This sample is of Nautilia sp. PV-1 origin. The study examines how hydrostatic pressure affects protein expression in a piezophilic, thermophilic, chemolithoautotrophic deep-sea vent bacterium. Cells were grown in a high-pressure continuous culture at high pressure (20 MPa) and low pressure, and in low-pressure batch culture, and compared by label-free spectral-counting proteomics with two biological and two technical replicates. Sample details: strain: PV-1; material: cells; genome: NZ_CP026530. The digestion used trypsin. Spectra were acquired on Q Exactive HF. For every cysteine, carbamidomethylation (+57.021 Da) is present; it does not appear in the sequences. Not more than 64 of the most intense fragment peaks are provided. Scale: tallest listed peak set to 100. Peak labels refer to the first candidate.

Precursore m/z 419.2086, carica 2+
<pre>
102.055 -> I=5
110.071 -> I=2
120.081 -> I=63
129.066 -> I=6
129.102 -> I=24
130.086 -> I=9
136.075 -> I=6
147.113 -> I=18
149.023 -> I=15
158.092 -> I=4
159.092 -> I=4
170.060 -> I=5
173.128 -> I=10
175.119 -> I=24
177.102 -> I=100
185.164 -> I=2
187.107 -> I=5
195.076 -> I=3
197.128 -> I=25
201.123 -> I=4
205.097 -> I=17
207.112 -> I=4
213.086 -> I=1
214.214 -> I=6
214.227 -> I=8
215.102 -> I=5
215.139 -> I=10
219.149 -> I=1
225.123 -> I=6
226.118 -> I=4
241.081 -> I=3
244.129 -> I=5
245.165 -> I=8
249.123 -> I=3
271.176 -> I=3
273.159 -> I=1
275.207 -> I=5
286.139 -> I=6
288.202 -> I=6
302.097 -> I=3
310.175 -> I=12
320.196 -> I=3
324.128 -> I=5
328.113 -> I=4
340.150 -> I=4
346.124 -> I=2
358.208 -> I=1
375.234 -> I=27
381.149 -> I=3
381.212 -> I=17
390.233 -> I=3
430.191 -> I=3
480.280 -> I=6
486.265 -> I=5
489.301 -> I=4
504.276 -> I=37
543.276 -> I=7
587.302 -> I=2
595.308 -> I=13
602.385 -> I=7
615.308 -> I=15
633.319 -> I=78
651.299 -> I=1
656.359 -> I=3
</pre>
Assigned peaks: 175.12: y1 +R; 288.20: y2 +I; 375.23: y3 +S; 504.28: y4 +E; 633.32: y5 +E; 205.10: b2 +GF; 158.09: y1-NH3; 271.18: y2-NH3; 358.21: y3-NH3; 486.27: y4-H2O; 244.13: y4-NH3^2+; 615.31: y5-H2O; 177.10: a2; 173.13: int. SI-CO; 201.12: int. SI; 328.11: int. EES-H2O; 346.12: int. EES; 102.06: immonium E; 120.08: immonium F
Sequence: GFEESIR (0.95)
Modified residues: none | Elemental formula: C36H56N10O13 | Source protein: DUF1931 family protein (NAMH_0106, B9L7D5) | Location: 67-73 | Precursor neutral mass: 836.403 Da